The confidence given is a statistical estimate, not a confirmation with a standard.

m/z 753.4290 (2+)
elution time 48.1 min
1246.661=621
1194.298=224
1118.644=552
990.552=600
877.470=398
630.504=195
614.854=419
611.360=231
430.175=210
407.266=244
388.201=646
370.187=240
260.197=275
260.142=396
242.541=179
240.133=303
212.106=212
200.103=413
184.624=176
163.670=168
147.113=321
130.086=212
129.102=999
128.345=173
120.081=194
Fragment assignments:
120.081,imm. F
129.102,y1-H2O
130.086,y1-NH3
147.113,y1
200.103,int QA
260.142,b2
260.197,y2
370.187,b3-H2O
388.201,b3
407.266,y3
611.360,b5-H2O
614.854,y11-H2O++
877.470,y8
990.552,y9
1118.644,y10
1246.661,b11
Interpretation: MKQKIEQAAAFIK [very strong, 99%]
Molecular formula: C68H116N18O18S
Calculated mass: 1504.8436 Da
Precursor error: -0.1 ppm
Cleavages seen: 7 of 12
Protein match: Purine nucleoside phosphorylase (BATR1942_10025, A0ABN3ZAJ5)
Taxon: Bacillus atrophaeus
Measured neutral mass: 1504.843 Da
Order not shown by the fragments: M1-K2, E6-A10

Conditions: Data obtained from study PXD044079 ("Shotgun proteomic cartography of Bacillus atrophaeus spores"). The sample material stems from Bacillus atrophaeus ATCC 9372. Experimental condition: strain: ATCC 9372; material: spores; extract: SDS-PAGE single band, trypsin digest. Enzyme used for proteolysis: trypsin. MS/MS acquired on Q Exactive HF.